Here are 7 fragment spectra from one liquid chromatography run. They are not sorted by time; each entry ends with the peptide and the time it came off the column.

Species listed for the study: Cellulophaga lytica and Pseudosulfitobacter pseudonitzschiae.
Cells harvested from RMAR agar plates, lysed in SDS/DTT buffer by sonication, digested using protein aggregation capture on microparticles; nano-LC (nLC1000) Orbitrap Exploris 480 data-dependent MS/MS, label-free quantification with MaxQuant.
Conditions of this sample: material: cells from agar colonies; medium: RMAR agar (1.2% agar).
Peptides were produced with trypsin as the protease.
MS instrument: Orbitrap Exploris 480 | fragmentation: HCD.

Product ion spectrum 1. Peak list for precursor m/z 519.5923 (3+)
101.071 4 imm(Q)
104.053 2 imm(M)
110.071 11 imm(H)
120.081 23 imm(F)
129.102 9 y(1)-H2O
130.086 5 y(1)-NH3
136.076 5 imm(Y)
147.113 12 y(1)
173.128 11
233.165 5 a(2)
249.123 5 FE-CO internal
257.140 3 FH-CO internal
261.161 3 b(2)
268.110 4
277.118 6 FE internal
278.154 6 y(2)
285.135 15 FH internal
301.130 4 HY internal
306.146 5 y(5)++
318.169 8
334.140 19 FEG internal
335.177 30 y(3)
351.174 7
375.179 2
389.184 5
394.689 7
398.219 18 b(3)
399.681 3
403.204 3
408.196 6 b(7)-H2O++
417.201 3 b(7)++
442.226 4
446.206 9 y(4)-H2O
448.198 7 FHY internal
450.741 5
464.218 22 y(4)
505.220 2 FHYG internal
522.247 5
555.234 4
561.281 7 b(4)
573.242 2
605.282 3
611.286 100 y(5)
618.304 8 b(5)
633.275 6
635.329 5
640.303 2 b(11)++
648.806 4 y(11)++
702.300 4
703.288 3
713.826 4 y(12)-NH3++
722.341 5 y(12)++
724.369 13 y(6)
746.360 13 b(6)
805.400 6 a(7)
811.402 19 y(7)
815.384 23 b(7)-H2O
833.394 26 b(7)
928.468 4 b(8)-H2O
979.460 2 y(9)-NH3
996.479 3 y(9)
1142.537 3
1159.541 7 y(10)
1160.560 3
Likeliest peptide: IFHYGQSIFEGMK
Confidence: almost certain, 99%
Other candidates: none found
RT (min): 31.6

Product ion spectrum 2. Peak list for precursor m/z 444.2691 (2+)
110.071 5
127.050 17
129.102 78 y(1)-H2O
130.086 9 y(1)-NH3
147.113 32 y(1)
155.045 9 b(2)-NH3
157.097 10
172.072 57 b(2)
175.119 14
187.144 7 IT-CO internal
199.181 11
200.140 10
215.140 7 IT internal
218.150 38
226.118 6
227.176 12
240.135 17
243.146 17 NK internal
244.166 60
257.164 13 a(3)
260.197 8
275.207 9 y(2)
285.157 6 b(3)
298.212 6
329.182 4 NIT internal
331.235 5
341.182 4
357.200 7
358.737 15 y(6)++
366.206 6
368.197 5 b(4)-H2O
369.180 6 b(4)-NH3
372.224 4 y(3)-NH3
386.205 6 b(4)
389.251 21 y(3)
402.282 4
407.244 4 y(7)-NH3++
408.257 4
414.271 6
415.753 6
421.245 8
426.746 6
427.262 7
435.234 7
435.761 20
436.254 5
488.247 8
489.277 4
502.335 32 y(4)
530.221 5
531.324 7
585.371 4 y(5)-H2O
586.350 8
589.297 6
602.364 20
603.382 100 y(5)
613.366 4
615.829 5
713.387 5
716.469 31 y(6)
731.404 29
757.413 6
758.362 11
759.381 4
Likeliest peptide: GNITINKK
Confidence: almost certain, 99%
Other candidates: none found
Likely also present: GVEAEVKR, charge 2, m/z 444.25; its peaks: b(2) 157.097, y(1) 175.119, y(3) 402.282, y(4) 531.324, y(5) 602.364, b(7) 713.387, y(6) 731.404
RT (min): 8.1

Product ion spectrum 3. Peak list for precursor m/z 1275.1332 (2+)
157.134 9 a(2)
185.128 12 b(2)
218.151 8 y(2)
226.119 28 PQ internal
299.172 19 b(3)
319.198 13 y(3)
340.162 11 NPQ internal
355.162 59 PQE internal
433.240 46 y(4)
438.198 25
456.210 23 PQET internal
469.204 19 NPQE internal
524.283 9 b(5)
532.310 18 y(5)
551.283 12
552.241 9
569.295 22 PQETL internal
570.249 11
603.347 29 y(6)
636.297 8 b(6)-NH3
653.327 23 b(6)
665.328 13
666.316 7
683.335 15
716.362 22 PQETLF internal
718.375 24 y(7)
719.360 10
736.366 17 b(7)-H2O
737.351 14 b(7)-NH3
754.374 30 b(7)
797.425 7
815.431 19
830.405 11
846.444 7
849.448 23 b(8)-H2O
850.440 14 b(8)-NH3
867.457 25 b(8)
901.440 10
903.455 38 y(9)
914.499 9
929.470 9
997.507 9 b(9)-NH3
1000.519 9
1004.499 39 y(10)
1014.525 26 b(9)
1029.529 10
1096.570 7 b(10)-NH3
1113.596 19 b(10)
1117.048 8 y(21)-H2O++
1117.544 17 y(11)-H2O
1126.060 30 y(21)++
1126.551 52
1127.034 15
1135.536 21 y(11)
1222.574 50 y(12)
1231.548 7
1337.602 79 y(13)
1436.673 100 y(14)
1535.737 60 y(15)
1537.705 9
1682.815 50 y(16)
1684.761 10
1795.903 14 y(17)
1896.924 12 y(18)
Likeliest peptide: AINPQETLFVVDSMTGQDAVNTAK
Confidence: almost certain, 99%
Other candidates: none found
RT (min): 42.4

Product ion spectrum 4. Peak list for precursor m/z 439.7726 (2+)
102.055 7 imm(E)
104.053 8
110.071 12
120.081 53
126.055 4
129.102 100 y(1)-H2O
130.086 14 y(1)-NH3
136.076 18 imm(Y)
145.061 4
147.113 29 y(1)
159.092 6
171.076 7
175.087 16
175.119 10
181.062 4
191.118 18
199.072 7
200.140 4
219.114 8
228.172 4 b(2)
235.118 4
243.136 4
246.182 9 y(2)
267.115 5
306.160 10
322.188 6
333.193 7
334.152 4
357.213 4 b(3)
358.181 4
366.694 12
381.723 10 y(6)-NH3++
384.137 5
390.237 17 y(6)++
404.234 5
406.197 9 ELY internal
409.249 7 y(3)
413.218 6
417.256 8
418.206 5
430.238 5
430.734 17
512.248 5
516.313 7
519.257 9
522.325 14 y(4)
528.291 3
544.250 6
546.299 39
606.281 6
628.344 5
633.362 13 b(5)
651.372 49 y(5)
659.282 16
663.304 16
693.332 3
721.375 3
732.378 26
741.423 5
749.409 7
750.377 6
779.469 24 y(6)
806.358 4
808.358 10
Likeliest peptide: VKELYVK
Confidence: almost certain, 99%
Other candidates: none found
RT (min): 12.0

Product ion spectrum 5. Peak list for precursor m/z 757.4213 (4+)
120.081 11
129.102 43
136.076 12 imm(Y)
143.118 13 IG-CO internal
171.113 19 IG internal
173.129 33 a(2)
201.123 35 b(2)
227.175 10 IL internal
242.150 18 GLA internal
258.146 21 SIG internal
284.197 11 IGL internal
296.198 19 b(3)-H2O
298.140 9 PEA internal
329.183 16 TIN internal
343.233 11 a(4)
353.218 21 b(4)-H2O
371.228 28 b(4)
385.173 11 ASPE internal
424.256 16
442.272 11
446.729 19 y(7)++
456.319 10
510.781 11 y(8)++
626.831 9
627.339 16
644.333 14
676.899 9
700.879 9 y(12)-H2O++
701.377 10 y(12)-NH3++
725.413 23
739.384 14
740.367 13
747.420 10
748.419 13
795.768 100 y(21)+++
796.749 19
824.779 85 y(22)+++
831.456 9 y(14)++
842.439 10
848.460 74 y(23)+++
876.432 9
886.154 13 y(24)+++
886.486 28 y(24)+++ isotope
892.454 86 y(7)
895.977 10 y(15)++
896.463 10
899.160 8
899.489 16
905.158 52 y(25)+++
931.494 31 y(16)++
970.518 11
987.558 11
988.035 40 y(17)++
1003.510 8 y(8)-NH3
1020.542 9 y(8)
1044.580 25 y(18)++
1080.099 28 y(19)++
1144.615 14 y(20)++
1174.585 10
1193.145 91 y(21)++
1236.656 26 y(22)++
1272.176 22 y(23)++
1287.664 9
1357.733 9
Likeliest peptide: ISIGLASPEAILAESRGEVLKPETINYR
Confidence: almost certain, 99%
Other candidates: none found
RT (min): 39.2

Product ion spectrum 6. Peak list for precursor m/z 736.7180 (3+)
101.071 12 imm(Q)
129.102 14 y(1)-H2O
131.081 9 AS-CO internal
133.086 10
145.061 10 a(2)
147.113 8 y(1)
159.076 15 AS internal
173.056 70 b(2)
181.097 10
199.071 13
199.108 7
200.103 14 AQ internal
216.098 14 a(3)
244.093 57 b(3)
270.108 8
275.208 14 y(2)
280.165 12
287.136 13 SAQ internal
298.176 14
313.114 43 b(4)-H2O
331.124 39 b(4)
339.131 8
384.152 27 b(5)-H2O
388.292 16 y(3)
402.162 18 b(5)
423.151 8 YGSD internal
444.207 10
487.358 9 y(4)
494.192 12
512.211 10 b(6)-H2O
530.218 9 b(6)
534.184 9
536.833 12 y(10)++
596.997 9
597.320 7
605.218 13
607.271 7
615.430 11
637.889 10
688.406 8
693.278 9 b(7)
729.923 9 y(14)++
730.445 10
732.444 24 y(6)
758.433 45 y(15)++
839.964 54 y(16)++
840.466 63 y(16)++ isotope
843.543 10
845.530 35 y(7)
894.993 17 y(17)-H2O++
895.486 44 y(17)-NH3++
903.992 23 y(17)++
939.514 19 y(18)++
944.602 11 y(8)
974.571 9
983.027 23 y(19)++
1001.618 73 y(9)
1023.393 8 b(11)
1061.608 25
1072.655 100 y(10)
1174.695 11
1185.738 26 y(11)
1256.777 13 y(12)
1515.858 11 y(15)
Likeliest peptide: DGASAQYGSDAIAGVINMVLKK
Confidence: almost certain, 99%
Other candidates: none found
RT (min): 51.0

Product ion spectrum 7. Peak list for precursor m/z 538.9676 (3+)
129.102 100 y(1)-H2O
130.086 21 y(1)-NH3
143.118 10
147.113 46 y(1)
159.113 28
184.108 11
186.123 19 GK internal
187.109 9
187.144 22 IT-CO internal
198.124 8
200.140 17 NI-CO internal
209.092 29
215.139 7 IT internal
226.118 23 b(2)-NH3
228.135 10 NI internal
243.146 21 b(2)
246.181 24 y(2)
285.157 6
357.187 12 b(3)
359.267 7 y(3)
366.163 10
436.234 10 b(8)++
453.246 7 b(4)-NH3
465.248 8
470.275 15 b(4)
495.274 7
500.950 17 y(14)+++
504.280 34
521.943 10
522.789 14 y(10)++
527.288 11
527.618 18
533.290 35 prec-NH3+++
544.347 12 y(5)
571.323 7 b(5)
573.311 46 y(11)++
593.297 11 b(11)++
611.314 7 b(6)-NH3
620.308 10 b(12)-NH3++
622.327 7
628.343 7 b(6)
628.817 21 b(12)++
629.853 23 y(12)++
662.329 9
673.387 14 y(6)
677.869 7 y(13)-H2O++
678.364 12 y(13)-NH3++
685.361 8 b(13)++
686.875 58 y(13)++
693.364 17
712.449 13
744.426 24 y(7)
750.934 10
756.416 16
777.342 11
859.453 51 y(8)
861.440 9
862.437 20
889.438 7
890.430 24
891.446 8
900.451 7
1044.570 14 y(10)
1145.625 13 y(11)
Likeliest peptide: NKNITGKDAENALVK
Confidence: almost certain, 99%
Other candidates: none found
RT (min): 13.3